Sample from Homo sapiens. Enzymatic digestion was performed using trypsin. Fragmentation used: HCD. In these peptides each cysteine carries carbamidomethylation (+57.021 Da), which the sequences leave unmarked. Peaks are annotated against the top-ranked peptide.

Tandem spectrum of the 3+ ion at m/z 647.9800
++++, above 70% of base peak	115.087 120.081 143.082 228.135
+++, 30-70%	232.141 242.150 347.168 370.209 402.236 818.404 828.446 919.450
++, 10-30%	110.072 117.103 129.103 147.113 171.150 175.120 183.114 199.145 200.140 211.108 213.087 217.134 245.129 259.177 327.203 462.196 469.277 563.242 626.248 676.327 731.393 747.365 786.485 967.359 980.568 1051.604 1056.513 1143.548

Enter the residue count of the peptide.
Length: 19 residues.

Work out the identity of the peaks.
- 143.08: b1
- 228.14: int VQ
- 115.09: a1
- 232.14: y2
- 242.15: b2
- 919.45: y9
- 370.21: b3
- 818.40: y8
- 347.17: y3
- 563.24: y5
- 747.37: y7
- 327.20: int VQV
- 676.33: y6
- 110.07: Imm-H
- 175.12: y1
- 200.14: int VQ-28
- 462.20: y4
- 1143.55: y11
- 1056.51: y10
- 469.28: b4

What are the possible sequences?
(+43.01)-VVQVSAGDSHTAALTDDGR [firm]